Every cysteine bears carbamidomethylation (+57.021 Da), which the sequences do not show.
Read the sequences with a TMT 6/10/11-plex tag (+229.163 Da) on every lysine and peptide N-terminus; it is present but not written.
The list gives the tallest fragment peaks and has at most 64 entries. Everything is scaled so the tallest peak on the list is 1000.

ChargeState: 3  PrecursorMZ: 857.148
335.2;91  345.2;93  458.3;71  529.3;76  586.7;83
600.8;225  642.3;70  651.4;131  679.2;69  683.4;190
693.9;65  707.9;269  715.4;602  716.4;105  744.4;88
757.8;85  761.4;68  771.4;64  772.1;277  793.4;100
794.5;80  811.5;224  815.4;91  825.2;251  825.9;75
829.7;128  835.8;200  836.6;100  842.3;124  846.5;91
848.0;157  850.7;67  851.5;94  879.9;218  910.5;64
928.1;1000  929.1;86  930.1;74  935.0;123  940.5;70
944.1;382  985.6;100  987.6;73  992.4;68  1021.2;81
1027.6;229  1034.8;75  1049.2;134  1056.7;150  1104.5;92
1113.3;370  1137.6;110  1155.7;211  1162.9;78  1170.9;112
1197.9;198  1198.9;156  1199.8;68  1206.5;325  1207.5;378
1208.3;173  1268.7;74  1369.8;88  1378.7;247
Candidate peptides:
- DLAADKQTLQSEQPLQVAR	99%
Elemental formula: C105[13C]8H191N29[15N]2O36 | Explained intensity: 54% | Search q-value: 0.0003 | Taxon: Rattus norvegicus | Neutral mass: 2568.422 Da | Peptide ends: one end was not made by the enzyme
Peak assignments:
y14(2+)	928.1
b5	715.4
b13(2+)	944.1
b16(2+) or y18(2+)	1113.3
b10(2+)	772.1
b9(2+)	707.9
y9	1027.6
y7	811.5
b12(2+)	879.9
y10	1155.7
y6	683.4
y17(2+)	1056.7
b15(2+)	1049.2
b13-H2O(2+)	935.0
y10-H2O	1137.6
b5 isotope	716.4
y15(2+)	985.6
p-H2O(3+)	851.5
b1 or y3	345.2
b11(2+)	815.4
y12	1369.8
y16(2+)	1021.2
b17(2+)	1162.9
b3	529.3
y11	1268.7
b2	458.3
y8	940.5

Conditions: The material is from Rattus norvegicus. The sample: strain: Han Wistar (RjHan:WI); time: 12 weeks on diet; diet: CDAA and CSAA animals mixed in one TMT plex. The peptides come from proteins digested with trypsin. Run on Orbitrap Fusion Lumos, fragmented with CID. Fragment tolerance: 0.5 m/z.